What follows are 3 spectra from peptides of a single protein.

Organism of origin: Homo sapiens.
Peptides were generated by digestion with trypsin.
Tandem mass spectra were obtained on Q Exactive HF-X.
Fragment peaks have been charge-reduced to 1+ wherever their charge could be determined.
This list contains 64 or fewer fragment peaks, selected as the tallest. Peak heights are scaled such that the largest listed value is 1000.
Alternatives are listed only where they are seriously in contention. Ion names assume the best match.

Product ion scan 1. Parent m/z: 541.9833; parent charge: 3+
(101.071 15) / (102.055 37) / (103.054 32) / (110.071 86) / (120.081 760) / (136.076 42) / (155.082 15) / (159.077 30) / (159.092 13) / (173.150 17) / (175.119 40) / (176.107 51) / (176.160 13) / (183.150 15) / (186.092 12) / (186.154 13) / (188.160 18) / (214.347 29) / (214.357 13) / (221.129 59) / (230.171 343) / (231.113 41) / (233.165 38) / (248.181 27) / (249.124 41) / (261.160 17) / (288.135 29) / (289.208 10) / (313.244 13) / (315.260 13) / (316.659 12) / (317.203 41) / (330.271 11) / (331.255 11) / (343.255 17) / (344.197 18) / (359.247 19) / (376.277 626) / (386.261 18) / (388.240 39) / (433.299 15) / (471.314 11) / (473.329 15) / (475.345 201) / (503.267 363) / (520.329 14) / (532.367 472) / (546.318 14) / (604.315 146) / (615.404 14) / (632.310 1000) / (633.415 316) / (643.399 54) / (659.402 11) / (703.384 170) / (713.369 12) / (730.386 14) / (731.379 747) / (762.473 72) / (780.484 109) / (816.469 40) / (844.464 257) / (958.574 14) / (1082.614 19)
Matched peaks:
376.277  y1
475.345  y2
532.367  y3
633.415  y4
780.484  y5
317.203  b1
388.240  b2
503.267  b3
632.310  b4
731.379  b5
844.464  b6
359.247  y1-NH3
615.404  y4-H2O
762.473  y5-H2O
713.369  b5-H2O
289.208  a1
604.315  a4
703.384  a5
816.469  a6
159.077  int(TG)
221.129  int(FT-CO)
231.113  int(FT-H2O)
233.165  int(LF-CO)
249.124  int(FT)
261.160  int(LF)
102.055  immonium E
120.081  immonium F
230.171  cleaved tag
Best hit: (tmt)-SADEVLFTGVK(tmt) (99%)

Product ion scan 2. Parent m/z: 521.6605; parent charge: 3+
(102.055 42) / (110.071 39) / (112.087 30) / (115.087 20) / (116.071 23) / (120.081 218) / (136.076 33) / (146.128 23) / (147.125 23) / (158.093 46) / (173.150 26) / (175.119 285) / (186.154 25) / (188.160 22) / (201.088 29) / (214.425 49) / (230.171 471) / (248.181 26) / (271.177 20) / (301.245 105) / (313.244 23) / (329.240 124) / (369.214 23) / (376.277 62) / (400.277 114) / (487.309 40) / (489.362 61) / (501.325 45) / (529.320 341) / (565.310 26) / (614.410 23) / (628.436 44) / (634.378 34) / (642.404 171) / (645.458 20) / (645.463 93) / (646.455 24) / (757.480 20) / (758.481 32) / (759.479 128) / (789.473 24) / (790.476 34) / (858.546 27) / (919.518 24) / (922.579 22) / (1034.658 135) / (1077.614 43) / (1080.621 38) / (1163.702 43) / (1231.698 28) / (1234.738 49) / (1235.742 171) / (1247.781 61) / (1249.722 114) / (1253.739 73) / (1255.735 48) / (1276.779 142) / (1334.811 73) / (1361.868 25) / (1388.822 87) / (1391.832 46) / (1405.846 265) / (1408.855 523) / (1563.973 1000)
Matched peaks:
175.119  y1
645.463  y3
1034.658  y6
1163.702  y7
1234.738  y8
329.240  b1
400.277  b2
529.320  b3
642.404  b4
789.473  b5
158.093  y1-NH3
271.177  y2-NH3
628.436  y3-NH3
757.480  y4-NH3
301.245  a1
501.325  a3
614.410  a4
634.378  int(FEK(tmt))
102.055  immonium E
112.087  immonium R-NH3
120.081  immonium F
230.171  cleaved tag
Best hit: (tmt)-VAELFEK(tmt)LR (99%)

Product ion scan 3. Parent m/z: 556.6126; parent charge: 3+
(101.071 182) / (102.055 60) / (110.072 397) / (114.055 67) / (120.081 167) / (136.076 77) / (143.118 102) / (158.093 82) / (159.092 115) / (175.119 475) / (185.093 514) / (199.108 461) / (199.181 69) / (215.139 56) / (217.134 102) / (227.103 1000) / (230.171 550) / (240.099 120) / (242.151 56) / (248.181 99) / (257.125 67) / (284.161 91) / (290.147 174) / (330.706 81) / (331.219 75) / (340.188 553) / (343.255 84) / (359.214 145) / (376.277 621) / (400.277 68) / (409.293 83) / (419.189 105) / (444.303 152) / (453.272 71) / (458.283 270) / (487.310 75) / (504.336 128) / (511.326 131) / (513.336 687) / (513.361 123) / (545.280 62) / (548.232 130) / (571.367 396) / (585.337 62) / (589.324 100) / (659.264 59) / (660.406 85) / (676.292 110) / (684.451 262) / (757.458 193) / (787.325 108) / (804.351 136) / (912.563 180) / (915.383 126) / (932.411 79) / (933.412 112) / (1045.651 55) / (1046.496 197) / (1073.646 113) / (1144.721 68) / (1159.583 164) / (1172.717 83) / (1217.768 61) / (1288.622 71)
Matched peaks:
175.119  y1
290.147  y2
419.189  y3
548.232  y4
676.292  y5
804.351  y6
932.411  y7
114.055  b1
185.093  b2
284.161  b3
158.093  y1-NH3
659.264  y5-NH3
787.325  y6-NH3
915.383  y7-NH3
101.071  immonium Q
102.055  immonium E
Best hit: (ac)-AAVPELLQQQEEDR (99%)

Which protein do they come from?
Sorting nexin-5 (SNX5, Q9Y5X3).

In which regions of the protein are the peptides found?
AAVPELLQQQEEDR (2-15), SADEVLFTGVK (193-203), VAELFEKLR (269-277).

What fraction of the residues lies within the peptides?
Sequence coverage: 34/404 residues, 8%.